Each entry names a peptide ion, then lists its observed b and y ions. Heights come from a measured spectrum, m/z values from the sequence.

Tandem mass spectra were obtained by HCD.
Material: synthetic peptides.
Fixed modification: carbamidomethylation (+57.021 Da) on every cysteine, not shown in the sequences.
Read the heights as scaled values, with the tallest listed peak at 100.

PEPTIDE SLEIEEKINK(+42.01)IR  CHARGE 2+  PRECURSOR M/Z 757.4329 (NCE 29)
175.119 23 y1
201.123 64 b2
288.203 12 y2
330.166 99 b3
407.269 5 y6++
443.250 19 b4
458.309 38 y3
471.790 9 y7++
536.311 15 y8++
572.352 48 y4
592.854 83 y9++
657.375 81 y10++
685.436 72 y5
701.335 14 b6
713.917 14 y11++
813.531 56 y6
829.430 3 b7
942.573 81 y7
1056.557 5 b9
1071.616 100 y8
1184.700 37 y9
1226.663 5 b10
1313.742 24 y10
1339.747 5 b11

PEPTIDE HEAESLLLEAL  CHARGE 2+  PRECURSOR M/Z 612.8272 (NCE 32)
132.102 18 y1
203.139 21 y2
267.109 5 b2
332.182 2 y3
334.156 3 b6++
338.146 2 b3
390.698 15 b7++
447.240 10 b8++
467.188 5 b4
554.221 4 b5
667.305 42 b6
780.389 100 b7
893.473 32 b8
1022.515 17 b9
1093.552 5 b10

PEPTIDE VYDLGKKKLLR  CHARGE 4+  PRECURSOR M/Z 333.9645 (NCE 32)
175.119 60 y1
265.195 3 y4++
288.203 26 y2
319.231 3 y8+++
329.242 10 y5++
393.290 15 y6++
401.287 52 y3
421.800 63 y7++
478.342 47 y8++
529.382 90 y4
535.856 51 y9++
657.477 100 y5
785.572 10 y6
842.593 41 y7

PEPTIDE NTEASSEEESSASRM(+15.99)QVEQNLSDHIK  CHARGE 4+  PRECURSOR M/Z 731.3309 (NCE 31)
147.113 6 y1
216.098 86 b2
260.197 4 y2
345.140 14 b3
397.256 27 y3
416.178 10 b4
477.754 4 y8++
512.283 5 y4
599.315 45 y5
692.332 4 y18+++
712.399 21 y6
729.356 12 y12++
778.361 5 y20+++
807.371 12 y21+++
826.442 31 y7
836.382 14 y22+++
848.327 4 b8
850.923 26 y14++
860.061 5 y23+++
886.441 35 y15++
929.957 56 y16++
954.500 25 y8
973.473 100 y17++
1037.995 68 y18++
1083.543 36 y9
1102.516 62 y19++
1167.037 14 y20++
1210.553 25 y21++
1254.069 23 y22++

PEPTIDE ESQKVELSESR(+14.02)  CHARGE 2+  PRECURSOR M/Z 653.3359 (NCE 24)
189.135 3 y1
217.082 3 b2
276.167 38 y2
345.140 10 b3
405.209 3 y3
417.222 4 y7++
473.235 10 b4
481.269 15 y8++
492.241 27 y4
545.299 28 y9++
572.304 35 b5
588.815 49 y10++
605.325 27 y5
701.346 12 b6
734.368 84 y6
814.430 5 b7
833.436 100 y7
961.531 26 y8
1030.505 19 b9

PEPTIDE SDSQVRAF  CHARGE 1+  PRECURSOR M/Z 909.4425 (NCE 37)
203.066 36 b2
237.123 4 y2
290.098 17 b3
393.224 11 y3
418.157 27 b4
492.293 6 y4
517.225 9 b5
620.352 5 y5
673.326 25 b6
707.383 100 y6
744.363 3 b7

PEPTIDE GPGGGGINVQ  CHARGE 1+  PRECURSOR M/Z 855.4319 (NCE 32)
147.076 33 y1
155.081 20 b2
212.103 14 b3
246.145 24 y2
269.124 25 b4
326.146 63 b5
360.188 16 y3
383.167 85 b6
496.251 100 b7
610.294 52 b8
709.363 70 b9
798.410 9 y9

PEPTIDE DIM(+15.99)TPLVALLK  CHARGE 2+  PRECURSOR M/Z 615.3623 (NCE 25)
147.113 6 y1
229.118 34 b2
260.197 6 y2
373.281 5 y3
376.154 50 b3
377.265 5 y7++
444.318 11 y4
477.201 19 b4
501.307 40 y9++
543.386 4 y5
557.849 7 y10++
656.471 2 y6
753.523 100 y7
786.407 2 b7
854.571 66 y8
857.444 2 b8
970.528 2 b9
1001.606 47 y9

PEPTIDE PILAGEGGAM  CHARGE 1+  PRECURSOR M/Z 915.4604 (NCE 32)
150.058 11 y1
211.144 100 b2
221.095 7 y2
324.228 95 b3
335.138 12 y4
395.265 42 b4
452.287 19 b5
521.202 21 y6
581.329 26 b6
592.240 24 y7
638.351 6 b7
695.372 13 b8
705.324 14 y8
766.409 16 b9

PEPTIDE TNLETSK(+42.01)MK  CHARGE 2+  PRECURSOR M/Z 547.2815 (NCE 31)
147.113 26 y1
216.098 99 b2
278.153 13 y2
329.182 15 b3
448.259 13 y3
496.758 2 y8++
535.291 26 y4
636.339 100 y5
765.381 88 y6
878.465 83 y7
992.508 7 y8